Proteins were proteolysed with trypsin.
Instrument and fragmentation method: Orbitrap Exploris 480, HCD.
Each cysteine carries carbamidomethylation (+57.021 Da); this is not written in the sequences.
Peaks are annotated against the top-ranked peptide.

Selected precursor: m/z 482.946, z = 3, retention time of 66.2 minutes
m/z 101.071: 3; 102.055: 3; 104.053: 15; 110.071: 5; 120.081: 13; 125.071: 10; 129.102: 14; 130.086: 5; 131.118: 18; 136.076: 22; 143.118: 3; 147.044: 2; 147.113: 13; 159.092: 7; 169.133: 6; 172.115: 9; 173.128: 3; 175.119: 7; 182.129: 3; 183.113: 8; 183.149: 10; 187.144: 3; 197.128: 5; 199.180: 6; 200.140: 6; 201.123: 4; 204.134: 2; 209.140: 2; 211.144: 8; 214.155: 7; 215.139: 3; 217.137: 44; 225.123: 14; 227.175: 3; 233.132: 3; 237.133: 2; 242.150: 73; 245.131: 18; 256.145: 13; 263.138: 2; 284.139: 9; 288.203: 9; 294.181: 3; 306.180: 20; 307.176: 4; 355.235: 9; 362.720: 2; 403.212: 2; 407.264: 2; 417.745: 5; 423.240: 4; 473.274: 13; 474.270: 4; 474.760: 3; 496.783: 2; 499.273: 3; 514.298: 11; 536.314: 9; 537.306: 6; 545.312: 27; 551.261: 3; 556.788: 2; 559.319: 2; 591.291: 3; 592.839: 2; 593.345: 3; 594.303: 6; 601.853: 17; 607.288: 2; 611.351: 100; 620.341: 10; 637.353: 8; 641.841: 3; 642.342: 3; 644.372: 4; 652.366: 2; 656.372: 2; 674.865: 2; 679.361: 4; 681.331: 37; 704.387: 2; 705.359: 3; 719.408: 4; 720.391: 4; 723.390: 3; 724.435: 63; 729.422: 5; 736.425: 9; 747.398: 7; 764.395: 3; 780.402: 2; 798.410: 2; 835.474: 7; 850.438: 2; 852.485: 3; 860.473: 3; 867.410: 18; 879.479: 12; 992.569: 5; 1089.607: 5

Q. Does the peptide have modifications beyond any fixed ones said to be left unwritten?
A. No modifications to list.

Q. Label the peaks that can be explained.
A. 147.113: y1 +K | 551.261: y5 | 679.361: y6 +K | 879.479: y8 +SI | 992.569: y9 +I | 496.783: y9 2+ | 1089.607: y10 +P | 545.312: y10 2+ | 601.853: y11 2+ +L | 245.131: b2 +MI | 129.102: y1-H2O | 130.086: y1-NH3 | 593.345: y11-NH3 2+ | 642.342: b12-NH3 2+ | 217.137: a2 | 102.055: imm E | 104.053: imm M

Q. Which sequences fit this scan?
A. MILPISIKETSSK
Posterior probability: 0.99

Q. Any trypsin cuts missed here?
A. 1, located after K8.